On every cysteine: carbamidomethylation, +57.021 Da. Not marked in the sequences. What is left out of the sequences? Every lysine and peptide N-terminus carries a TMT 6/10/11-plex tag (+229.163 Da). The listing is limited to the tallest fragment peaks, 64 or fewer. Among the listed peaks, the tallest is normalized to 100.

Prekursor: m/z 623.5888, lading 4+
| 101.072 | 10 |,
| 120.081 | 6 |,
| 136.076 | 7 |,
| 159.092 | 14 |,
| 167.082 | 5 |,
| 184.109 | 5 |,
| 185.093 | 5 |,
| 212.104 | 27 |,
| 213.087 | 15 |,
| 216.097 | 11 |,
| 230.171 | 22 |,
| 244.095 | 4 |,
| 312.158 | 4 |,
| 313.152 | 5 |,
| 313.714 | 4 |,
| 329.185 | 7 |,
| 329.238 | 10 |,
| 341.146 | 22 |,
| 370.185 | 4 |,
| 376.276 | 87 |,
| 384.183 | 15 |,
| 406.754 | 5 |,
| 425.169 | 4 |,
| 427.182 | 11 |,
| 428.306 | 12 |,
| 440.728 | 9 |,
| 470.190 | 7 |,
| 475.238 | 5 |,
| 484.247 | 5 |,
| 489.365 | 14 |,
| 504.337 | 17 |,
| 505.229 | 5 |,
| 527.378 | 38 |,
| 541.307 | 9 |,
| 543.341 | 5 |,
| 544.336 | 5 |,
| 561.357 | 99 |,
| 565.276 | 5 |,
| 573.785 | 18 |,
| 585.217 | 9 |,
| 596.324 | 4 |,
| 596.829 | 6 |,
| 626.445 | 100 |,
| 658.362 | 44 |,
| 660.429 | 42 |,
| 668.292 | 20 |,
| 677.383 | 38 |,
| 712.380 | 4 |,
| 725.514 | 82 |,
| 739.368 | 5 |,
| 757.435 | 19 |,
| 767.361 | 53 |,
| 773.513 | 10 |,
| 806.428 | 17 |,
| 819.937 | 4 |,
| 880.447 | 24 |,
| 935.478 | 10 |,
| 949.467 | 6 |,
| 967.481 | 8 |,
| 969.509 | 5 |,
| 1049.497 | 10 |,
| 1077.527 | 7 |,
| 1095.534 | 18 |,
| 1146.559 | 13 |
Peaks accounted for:
- 376.276: y_1
- 658.362: b_4
- 230.171: tag ion
- 757.435: b_5
- 159.092: Imm-W
- 489.365: y_2
- 427.182: internal DVPD
- 101.072: Imm-Q
- 329.238: b_1
- 541.307: y_7^2
- 596.829: y_8-NH3^2
- 969.509: b_7
- 406.754: y_4^2
- 543.341: b_3
- 596.324: y_8-H2O^2
- 312.158: internal DVP
- 712.380: y_10^2
- 313.714: y_3^2
Interpretation: VDVDVPDVDVQGPDWHLK
P(correct): 98%
Modified residues: only the fixed ones
Molecular formula: C107[13C]8H177N25[15N]2O34
Mass error: +4.0 ppm
Protein match: AHNAK nucleoprotein (Ahnak, A0ABK0LFP9)
Species: Rattus norvegicus
Precursor neutral mass: 2490.326 Da
Stretches of unproven order: D2-V3, P6-D7, D9-Q11, G12-D14

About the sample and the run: Sampled organism(s): Rattus norvegicus. Digestion protease: trypsin. Spectra were recorded on Q Exactive HF using HCD fragmentation.